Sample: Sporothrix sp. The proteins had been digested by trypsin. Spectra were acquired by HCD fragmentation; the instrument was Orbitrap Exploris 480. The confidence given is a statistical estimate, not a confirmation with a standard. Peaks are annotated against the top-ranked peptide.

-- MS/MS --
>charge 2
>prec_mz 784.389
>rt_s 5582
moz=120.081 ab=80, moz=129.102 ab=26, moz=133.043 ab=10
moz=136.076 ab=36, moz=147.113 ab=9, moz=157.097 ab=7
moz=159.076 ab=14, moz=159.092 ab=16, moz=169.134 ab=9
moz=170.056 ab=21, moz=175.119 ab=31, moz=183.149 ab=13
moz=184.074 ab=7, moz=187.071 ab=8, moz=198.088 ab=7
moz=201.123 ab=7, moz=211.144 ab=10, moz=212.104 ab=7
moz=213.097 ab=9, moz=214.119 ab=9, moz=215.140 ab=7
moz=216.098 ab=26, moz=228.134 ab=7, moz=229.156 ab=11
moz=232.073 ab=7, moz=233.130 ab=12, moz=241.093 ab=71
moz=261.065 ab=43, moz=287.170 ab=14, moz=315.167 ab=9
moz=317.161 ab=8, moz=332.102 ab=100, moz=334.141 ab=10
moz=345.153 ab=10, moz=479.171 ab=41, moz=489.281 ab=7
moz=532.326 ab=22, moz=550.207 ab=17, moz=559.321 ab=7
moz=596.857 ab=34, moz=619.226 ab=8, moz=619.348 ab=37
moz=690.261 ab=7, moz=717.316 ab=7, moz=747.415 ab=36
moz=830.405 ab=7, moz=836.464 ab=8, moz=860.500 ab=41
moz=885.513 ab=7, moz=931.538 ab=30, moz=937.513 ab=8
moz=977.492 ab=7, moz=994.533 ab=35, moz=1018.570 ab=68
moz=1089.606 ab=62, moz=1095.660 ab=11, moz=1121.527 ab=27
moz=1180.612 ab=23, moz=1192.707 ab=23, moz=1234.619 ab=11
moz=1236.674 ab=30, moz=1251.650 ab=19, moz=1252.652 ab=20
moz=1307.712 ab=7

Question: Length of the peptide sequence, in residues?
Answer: Peptide length = 14 residues.

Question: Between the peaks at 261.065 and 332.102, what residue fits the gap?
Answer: Here the gap is 71.037, a match for alanine (A) with its residue mass of 71.037.

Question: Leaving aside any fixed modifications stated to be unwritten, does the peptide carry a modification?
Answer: Yes. The peptide carries the following: carbamylation on the N-terminus and carbamidomethylation on C2.

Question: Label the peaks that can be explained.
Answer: y1 at 175.119; y4 at 532.326; y6 at 747.415; y7 at 860.500; y8 at 931.538; y9 at 1018.570; y10 at 1089.606; y11 at 1236.674; y12 at 1307.712; b2 at 261.065; b3 at 332.102; b4 at 479.171; b5 at 550.207; b6-H2O at 619.226; b7-H2O at 690.261; internal AS at 159.076; internal PI-CO at 183.149; internal QS-H2O at 198.088; internal PI at 211.144; internal QS at 216.098; immonium F at 120.081; immonium C(cam) at 133.043

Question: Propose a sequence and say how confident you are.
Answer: [Carbamyl]-GC[Carbamidomethyl]AFASALQSPIFR
Chance of being right: 0.90
Other contenders: nothing close

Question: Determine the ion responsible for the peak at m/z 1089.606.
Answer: The signal at m/z 1089.606 is annotated y10: the last 10 residues (ASALQSPIFR), charge 1+.

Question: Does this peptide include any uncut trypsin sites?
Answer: None were missed.

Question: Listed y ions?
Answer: y1, y4, y6, y7, y8, y9, y10, y11 and y12.

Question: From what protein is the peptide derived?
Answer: Adenyl-nucleotide exchange factor sse1 (SSE1, A0ABP0B896, Sporothrix eucalyptigena), residues 375 to 388 (not unique: other genes encoding it, 1).